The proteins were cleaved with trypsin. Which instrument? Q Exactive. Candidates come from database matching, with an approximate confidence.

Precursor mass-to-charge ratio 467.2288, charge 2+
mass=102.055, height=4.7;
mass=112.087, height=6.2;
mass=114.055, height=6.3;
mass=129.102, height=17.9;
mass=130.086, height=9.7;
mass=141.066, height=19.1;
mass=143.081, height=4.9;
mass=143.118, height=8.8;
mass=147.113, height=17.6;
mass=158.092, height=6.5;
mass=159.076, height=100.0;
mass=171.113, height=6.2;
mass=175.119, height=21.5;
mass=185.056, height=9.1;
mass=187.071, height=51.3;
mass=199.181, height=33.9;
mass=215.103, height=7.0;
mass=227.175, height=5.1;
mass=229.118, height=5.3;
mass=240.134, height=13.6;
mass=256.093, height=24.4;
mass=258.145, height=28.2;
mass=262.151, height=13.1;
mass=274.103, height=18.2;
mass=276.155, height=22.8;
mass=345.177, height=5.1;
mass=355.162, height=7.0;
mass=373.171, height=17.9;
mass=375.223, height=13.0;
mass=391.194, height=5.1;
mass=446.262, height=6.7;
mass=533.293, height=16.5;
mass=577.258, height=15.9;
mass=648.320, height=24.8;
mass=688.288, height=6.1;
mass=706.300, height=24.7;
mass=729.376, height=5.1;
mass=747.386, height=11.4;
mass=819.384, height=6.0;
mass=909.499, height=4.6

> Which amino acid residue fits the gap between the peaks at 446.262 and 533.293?
The spacing of 87.031 matches serine (S), whose residue mass is 87.032.

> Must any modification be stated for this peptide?
No, none.

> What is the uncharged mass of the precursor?
A neutral mass of 932.443 Da follows from (m/z − 1.00728) × 2.

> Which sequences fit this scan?
DAVDSAVEK (0.99)

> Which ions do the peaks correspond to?
159.076 [a2] | 187.071 [b2] | 258.145 [a3] | 648.320 [y6] | 256.093 [int. DSA-18] | 276.155 [y2] | 274.103 [int. DSA] | 129.102 [y1-18] | 373.171 [int. AVDS] | 147.113 [y1] | 533.293 [y5] | 375.223 [y3] | 747.386 [y7] | 130.086 [y1-17] | 143.118 [int. AV-28] | 215.103 [int. VD] | 446.262 [y4] | 171.113 [int. AV] | 229.118 [int. VE] | 729.376 [y7-18] | 102.055 [immonium E]